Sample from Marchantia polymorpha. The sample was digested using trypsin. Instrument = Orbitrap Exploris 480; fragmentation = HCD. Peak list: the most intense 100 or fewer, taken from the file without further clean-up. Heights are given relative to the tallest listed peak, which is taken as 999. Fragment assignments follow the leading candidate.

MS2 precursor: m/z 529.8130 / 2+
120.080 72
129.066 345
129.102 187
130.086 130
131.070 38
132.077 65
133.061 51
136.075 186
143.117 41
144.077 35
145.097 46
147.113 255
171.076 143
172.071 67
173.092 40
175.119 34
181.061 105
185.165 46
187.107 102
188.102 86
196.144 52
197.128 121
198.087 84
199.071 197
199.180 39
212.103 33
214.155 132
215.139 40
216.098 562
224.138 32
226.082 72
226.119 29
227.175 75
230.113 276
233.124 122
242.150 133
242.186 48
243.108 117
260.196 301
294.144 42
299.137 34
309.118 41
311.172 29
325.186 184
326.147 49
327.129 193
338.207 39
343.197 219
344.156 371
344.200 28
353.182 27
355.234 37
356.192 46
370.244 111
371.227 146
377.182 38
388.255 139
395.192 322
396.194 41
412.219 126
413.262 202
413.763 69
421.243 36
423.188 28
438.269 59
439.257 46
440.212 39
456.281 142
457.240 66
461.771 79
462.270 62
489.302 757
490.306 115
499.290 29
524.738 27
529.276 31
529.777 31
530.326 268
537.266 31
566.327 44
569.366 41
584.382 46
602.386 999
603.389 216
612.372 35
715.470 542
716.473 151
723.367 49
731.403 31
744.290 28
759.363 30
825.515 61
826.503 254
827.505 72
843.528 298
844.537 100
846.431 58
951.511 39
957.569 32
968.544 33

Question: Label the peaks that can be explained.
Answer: 129.102 is y1-H2O; 130.086 is y1-NH3; 147.113 is y1; 188.102 is a2; 197.128 is int. IT-H2O; 198.087 is b2-H2O; 199.071 is b2-NH3; 199.180 is int. II-CO; 212.103 is int. TQ-H2O; 214.155 is int. QI-CO; 215.139 is int. IT; 216.098 is b2; 227.175 is int. II; 230.113 is int. TQ; 242.150 is int. QI; 242.186 is y2-H2O; 243.108 is int. NQ; 260.196 is y2; 325.186 is int. ITQ-H2O; 326.147 is b3-H2O; 327.129 is b3-NH3; 343.197 is int. ITQ; 344.156 is b3; 344.200 is int. ITQ isotope; 355.234 is int. QII; 356.192 is int. NQI; 370.244 is y3-H2O; 371.227 is y3-NH3; 388.255 is y3; 413.262 is y7-H2O++; 413.763 is y7-H2O++ isotope; 440.212 is b4-NH3; 456.281 is int. QIIT; 457.240 is b4; 489.302 is y4; 490.306 is y4 isotope; 602.386 is y5; 603.389 is y5 isotope; 715.470 is y6; 716.473 is y6 isotope; 825.515 is y7-H2O; 826.503 is y7-NH3; 827.505 is y7-NH3 isotope; 843.528 is y7; 844.537 is y7 isotope; 957.569 is y8

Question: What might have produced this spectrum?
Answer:
1. TNQIITQLK (prob. 0.99)